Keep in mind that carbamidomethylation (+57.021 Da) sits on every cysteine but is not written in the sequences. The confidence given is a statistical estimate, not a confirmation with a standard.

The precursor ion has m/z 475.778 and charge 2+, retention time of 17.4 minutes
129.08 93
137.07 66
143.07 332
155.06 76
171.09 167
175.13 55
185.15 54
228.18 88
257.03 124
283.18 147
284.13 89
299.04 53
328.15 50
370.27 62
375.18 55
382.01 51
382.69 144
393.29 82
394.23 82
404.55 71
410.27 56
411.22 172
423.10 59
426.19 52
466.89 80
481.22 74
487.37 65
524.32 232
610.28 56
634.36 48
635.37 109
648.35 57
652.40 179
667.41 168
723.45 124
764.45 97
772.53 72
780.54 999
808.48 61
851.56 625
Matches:
1. VAGAQIQGAK(+8) (0.99)
Formula: C34[13C]6H71N11[15N]2O13
Calculated monoisotopic mass: 949.5436 Da
Bonds covered: 8 of 9
Protein match: NAD(P) transhydrogenase, mitochondrial (NNT, Q13423)
Residues whose order the peaks leave open: G8-A9
Identified fragments: 780.54 [y8] | 851.56 [y9] | 143.07 [a2] | 524.32 [y5] | 652.40 [y6] | 411.22 [y4] | 171.09 [b2] | 283.18 [y3] | 723.45 [y7] | 635.37 [y6-NH3] | 228.18 [b3] | 394.23 [y4-NH3] | 393.29 [y4-H2O] | 466.89 [parent-H2O++] | 155.06 [y1] | 137.07 [y1-H2O] | 410.27 [b5-NH3] | 299.04 [b4] | 426.19 [y9++] | 634.36 [y6-H2O]

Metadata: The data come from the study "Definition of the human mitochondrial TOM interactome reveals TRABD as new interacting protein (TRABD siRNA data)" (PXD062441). Species of origin: Homo sapiens. Experimental condition: strain: HEK293 Flp-In T-REx; material: whole cell lysate; medium: SILAC DMEM high glucose with 10% dialyzed FBS; time: 72 h after siRNA transfection; silac mix: TRABD siRNA versus non-targeting siRNA. Protease: trypsin. Run on Orbitrap Ascend, fragmented with HCD. Fragment m/z values are accurate only to about 0.5.